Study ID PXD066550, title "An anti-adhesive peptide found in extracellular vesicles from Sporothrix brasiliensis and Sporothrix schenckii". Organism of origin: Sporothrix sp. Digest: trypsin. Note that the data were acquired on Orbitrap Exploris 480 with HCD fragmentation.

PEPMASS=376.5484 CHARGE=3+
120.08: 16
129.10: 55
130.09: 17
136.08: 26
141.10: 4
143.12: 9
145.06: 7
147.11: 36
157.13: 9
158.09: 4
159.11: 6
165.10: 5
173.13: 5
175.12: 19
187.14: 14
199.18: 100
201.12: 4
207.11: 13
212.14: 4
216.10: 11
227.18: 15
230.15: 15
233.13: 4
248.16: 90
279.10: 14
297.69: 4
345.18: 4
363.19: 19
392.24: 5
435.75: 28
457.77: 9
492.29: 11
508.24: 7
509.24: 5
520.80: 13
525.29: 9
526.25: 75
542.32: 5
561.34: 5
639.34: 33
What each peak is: [(175.12, "y1 +R"), (542.32, "y4 +PNR"), (392.24, "y6(2+) +QI"), (435.75, "y7(2+) +S"), (492.29, "y8(2+) +L"), (520.80, "y9(2+) +G"), (145.06, "b2 +SG"), (345.18, "b4 +LS"), (158.09, "y1-NH3"), (525.29, "y4-NH3"), (230.15, "a3")]
Plausible peptides:
1. SGLSQIPNRR, 0.99
Elemental formula: C46H82N18O15; Calculated monoisotopic mass: 1126.6207 Da; Matched intensity: 16%; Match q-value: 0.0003; Stretches of unproven order: Q5-I6, P7-R9